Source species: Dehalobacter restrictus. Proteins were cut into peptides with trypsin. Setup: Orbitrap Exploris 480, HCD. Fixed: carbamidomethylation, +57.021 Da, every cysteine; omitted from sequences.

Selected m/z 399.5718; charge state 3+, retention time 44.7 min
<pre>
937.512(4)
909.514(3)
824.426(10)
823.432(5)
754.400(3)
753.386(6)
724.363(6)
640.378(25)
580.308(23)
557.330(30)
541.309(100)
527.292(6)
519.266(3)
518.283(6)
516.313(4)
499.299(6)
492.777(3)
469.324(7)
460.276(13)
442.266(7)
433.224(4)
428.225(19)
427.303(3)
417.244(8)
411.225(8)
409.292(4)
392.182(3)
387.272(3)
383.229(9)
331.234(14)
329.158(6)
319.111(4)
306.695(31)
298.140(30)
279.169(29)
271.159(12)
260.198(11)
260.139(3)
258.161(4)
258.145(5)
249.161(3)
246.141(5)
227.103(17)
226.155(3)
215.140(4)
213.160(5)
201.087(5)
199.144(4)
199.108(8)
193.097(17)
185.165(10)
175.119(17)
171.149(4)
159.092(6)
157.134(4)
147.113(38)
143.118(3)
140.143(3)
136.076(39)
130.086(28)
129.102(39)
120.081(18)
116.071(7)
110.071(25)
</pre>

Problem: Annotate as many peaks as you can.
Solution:
147.11 y1+
260.20 y2+
331.23 y3+
460.28 y4+
557.33 y5+
279.17 y5++
492.78 y9++
213.16 b2+
541.31 b5+
271.16 b5++
640.38 b6+
937.51 b9+
129.10 y1-H2O+
130.09 y1-NH3+
442.27 y4-H2O+
754.40 y7-NH3+
185.17 a2+
909.51 a9+
199.11 internal PE-CO
201.09 internal EA
227.10 internal PE
298.14 internal PEA
329.16 internal RGD
411.23 internal PEAI
428.23 internal VRGD

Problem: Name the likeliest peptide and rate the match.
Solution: IVRGDVPEAIK
Conf.: 0.99
Lower-ranked matches: n/a

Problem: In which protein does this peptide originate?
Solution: Chaperone protein ClpB (clpB, A0A857DIZ3), residues 226 to 236.